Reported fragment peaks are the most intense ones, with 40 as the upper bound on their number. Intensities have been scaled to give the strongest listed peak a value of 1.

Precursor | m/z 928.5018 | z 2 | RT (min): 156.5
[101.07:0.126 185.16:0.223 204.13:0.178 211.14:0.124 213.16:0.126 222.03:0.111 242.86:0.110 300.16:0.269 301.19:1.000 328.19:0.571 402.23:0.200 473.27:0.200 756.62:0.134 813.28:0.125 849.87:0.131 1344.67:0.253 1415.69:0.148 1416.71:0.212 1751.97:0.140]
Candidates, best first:
1. LVDLAC[+57.0215]EQLELVATPGK | highly likely
Precursor error: +7.0 ppm | Share of listed intensity explained: 75% | Cleavages seen: 8 of 16 | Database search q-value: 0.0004 | Organism: Physcomitrium patens | Order taken from the database: L1-V2, C6-V12, G16-K17
Peak labels:
[101.07:0.126(imm Q) 185.16:0.223(a2) 204.13:0.178(y2) 211.14:0.124(none) 213.16:0.126(b2) 222.03:0.111(none) 242.86:0.110(none) 300.16:0.269(internal DLA) 301.19:1.000(y3) 328.19:0.571(b3) 402.23:0.200(y4) 473.27:0.200(y5) 756.62:0.134(none) 813.28:0.125(none) 849.87:0.131(none) 1344.67:0.253(y12) 1415.69:0.148(y13) 1416.71:0.212(none) 1751.97:0.140(none)]

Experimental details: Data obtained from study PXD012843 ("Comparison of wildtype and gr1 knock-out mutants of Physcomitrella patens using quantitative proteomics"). Biological source: Physcomitrium patens. Experimental condition: material: protonema; treatment: low light; mixed genotypes: wild type background (plastid roGFP2 sensor line) and gr1 knockout. The enzyme used for digestion was trypsin. The instrument was Q Exactive, and the fragmentation method was HCD.